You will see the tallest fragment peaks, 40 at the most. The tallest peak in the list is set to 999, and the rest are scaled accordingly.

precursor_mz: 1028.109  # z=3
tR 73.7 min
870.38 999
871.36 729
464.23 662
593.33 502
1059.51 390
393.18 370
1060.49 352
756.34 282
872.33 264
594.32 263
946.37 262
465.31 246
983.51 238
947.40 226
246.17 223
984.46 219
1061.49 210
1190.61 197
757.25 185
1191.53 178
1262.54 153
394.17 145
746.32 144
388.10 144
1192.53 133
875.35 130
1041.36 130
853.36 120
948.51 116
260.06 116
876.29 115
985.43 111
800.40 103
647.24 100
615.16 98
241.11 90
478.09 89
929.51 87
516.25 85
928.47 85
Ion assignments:
246.17 y2
393.18 y3
464.23 y4
593.33 y5
756.34 y6
870.38 y7
983.51 y8
1191.53 y10
647.24 b5
746.32 b6
875.35 b7
1059.51 b9
1190.61 b10
853.36 y7-NH3
928.47 b8-H2O
260.06 b2 or b4++
946.37 b8 or b17++
465.31 y4 isotope
594.32 y5 isotope
1192.53 y10 isotope
Top candidate: MKEEEVEALMAGQEDSNGC[Trioxidation]INYEAFVK, 85%
PTMs: trioxidation on C19 | Backbone bonds with an ion: 13 of 26 | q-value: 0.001 | Protein match: Myosin light chain 1/3, skeletal muscle isoform (MYL1, P05976) | Protein's organism: Homo sapiens | Neutral mass: 3081.305 Da | Order taken from the database: M1-E5, A8-L9, A11-N17, G18-C19, V26-K27

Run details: Source organism: Homo sapiens. Sample details: material: skeletal muscle biopsy; clinical group: healthy (no neuromuscular disorder); extract: whole tissue protein lysate, tryptic digest. Protein digestion was performed with trypsin. Instrument used: Orbitrap Fusion Lumos. Fragmentation used: HCD. Low-resolution MS/MS; allow 0.5 m/z on fragment masses.